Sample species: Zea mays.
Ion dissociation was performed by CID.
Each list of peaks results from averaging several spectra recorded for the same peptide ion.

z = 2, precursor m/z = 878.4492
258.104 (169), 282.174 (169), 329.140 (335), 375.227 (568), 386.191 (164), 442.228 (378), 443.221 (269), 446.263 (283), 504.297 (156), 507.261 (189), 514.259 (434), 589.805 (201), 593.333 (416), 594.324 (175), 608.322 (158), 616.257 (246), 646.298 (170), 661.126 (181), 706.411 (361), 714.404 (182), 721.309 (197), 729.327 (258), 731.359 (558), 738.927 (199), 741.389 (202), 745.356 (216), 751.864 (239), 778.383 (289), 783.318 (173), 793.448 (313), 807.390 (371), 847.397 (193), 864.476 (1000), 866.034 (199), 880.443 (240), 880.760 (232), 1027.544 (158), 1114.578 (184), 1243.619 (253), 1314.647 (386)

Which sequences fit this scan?
DAAAIAESYASLFASLR
Est. probability: 99%

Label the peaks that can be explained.
y8: 864.476
y3: 375.227
y5: 593.333
y12: 1314.647
b5: 442.228
y6: 706.411
b4: 329.140
y7: 793.448
y4: 446.263
b8: 729.327
y11: 1243.619
y14-NH3 2+: 741.389
y10: 1114.578
b3: 258.104
y9: 1027.544